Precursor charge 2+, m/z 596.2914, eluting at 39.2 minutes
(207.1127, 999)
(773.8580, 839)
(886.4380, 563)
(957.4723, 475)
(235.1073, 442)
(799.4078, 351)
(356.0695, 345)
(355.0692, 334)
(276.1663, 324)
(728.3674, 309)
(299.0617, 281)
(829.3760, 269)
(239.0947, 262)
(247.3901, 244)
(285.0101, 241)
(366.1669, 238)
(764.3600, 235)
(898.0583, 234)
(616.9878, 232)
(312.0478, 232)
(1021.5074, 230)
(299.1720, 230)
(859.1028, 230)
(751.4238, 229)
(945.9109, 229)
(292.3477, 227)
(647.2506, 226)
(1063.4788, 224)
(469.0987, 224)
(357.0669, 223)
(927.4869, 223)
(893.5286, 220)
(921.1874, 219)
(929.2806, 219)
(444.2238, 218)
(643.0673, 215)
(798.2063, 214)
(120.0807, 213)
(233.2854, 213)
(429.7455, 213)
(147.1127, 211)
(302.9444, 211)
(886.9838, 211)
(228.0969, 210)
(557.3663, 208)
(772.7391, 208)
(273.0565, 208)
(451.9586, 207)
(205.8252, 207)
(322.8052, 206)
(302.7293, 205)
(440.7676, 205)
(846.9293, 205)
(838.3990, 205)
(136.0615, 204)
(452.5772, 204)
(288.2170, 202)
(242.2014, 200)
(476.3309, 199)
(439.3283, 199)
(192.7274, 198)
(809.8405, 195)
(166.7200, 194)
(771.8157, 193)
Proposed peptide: SFASAVSHETR
Confidence: confident, 99%
Modifications: none
Elemental formula: C50H78N16O18
Monoisotopic mass: 1190.5680 Da
Mass error: +0.2 ppm
From protein: Dynein 11 kDa light chain, flagellar outer arm (Q39579)
Position in protein: 83-93
Peak assignments:
(207.1127, 999) <a2>
(773.8580, 839) <unknown>
(886.4380, 563) <y8>
(957.4723, 475) <y9>
(235.1073, 442) <b2>
(799.4078, 351) <y7>
(356.0695, 345) <unknown>
(355.0692, 334) <unknown>
(276.1663, 324) <y2>
(728.3674, 309) <y6>
(299.0617, 281) <unknown>
(829.3760, 269) <unknown>
(239.0947, 262) <unknown>
(247.3901, 244) <unknown>
(285.0101, 241) <unknown>
(366.1669, 238) <unknown>
(764.3600, 235) <unknown>
(898.0583, 234) <unknown>
(616.9878, 232) <unknown>
(312.0478, 232) <unknown>
(1021.5074, 230) <unknown>
(299.1720, 230) <unknown>
(859.1028, 230) <unknown>
(751.4238, 229) <unknown>
(945.9109, 229) <unknown>
(292.3477, 227) <unknown>
(647.2506, 226) <unknown>
(1063.4788, 224) <unknown>
(469.0987, 224) <unknown>
(357.0669, 223) <unknown>
(927.4869, 223) <unknown>
(893.5286, 220) <unknown>
(921.1874, 219) <unknown>
(929.2806, 219) <unknown>
(444.2238, 218) <unknown>
(643.0673, 215) <unknown>
(798.2063, 214) <unknown>
(120.0807, 213) <Imm-F>
(233.2854, 213) <unknown>
(429.7455, 213) <unknown>
(147.1127, 211) <unknown>
(302.9444, 211) <unknown>
(886.9838, 211) <unknown>
(228.0969, 210) <unknown>
(557.3663, 208) <unknown>
(772.7391, 208) <unknown>
(273.0565, 208) <unknown>
(451.9586, 207) <unknown>
(205.8252, 207) <unknown>
(322.8052, 206) <unknown>
(302.7293, 205) <unknown>
(440.7676, 205) <unknown>
(846.9293, 205) <unknown>
(838.3990, 205) <unknown>
(136.0615, 204) <unknown>
(452.5772, 204) <unknown>
(288.2170, 202) <unknown>
(242.2014, 200) <unknown>
(476.3309, 199) <unknown>
(439.3283, 199) <unknown>
(192.7274, 198) <unknown>
(809.8405, 195) <unknown>
(166.7200, 194) <unknown>
(771.8157, 193) <unknown>

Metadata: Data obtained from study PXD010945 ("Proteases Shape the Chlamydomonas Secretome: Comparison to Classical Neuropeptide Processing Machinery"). Sample origin: Chlamydomonas reinhardtii. Conditions of this sample: material: soluble secretome of mating gametes; extract: SDS-PAGE gel slice, tryptic digest. Digest: trypsin. Instrument = Orbitrap Fusion.